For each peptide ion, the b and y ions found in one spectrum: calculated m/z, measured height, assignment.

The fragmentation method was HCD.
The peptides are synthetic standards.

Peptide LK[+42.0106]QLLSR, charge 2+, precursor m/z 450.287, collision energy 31
175.119 6 y1
262.151 10 y2
284.197 23 b2
375.235 14 y3
393.745 10 y6²⁺
412.255 8 b3
488.319 28 y4
525.340 2 b4
616.378 100 y5
786.483 27 y6

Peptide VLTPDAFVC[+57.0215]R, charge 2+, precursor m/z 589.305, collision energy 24
175.119 1 y1
213.160 65 b2
314.207 43 b3
335.150 2 y2
432.705 90 y7²⁺
434.218 4 y3
483.229 100 y8²⁺
539.771 1 y9²⁺
581.286 7 y4
652.324 10 y5
767.350 7 y6
864.403 88 y7
965.451 34 y8
1078.535 2 y9

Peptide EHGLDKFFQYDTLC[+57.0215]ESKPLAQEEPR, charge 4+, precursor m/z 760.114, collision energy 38
175.119 16 y1
267.109 29 b2
272.172 48 y2
324.130 8 b3
401.214 7 y3
437.214 4 b4
470.248 6 y8²⁺
530.257 7 y4
658.315 9 y5
680.336 5 b6
722.348 5 y12²⁺
729.353 32 y6
827.405 4 b7
829.414 2 y14²⁺
842.437 14 y7
886.928 3 y15²⁺
939.489 100 y8
974.473 3 b8
1067.584 6 y9
1154.616 11 y10
1283.659 13 y11
1443.690 4 y12

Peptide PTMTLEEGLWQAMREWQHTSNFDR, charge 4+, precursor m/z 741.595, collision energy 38
175.119 100 y1
199.108 54 b2
290.146 3 y2
330.148 10 b3
431.196 14 b4
437.214 6 y3
438.702 8 y7²⁺
544.280 4 b5
551.257 7 y4
638.289 31 y5
660.292 2 y10²⁺
664.636 2 y15³⁺
673.323 7 b6
721.338 4 y17³⁺
738.342 7 y11²⁺
739.337 45 y6
764.352 2 y18³⁺
802.365 9 b7
803.863 10 y12²⁺
839.381 27 y13²⁺
859.387 8 b8
876.396 31 y7
903.410 37 y14²⁺
930.420 6 b23³⁺
972.471 6 b9
996.450 44 y15²⁺
1004.454 10 y8
1044.488 4 b17²⁺
1052.992 5 y16²⁺
1081.503 34 y17²⁺
1146.024 22 y18²⁺
1190.534 10 y9
1210.545 26 y19²⁺
1267.088 11 y20²⁺
1286.609 4 b11
1317.611 9 y21²⁺
1319.576 6 y10

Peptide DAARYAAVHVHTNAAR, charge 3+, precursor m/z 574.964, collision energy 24
335.175 25 y6²⁺
478.241 100 b9²⁺
527.775 50 b10²⁺
532.284 25 y5
669.343 75 y6
818.416 25 b8

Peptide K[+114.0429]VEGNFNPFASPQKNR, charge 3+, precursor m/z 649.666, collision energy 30
175.119 5 y1
289.162 6 y2
321.688 10 y5²⁺
342.214 19 b2
365.204 8 y6²⁺
395.198 1 b6²⁺
400.722 4 y7²⁺
417.257 3 y3
452.220 9 b7²⁺
471.256 13 b3
474.257 9 y8²⁺
500.746 7 b8²⁺
522.783 46 y9²⁺
528.278 3 b4
545.315 2 y4
574.280 2 b9²⁺
579.804 10 y10²⁺
609.799 2 b10²⁺
642.368 36 y5
653.339 8 y11²⁺
710.360 4 y12²⁺
729.400 38 y6
738.871 33 y13²⁺
789.389 19 b6
800.437 49 y7
803.392 100 y14²⁺
852.926 21 y15²⁺
903.432 33 b7
947.506 13 y8
1044.558 48 y9
1158.601 5 y10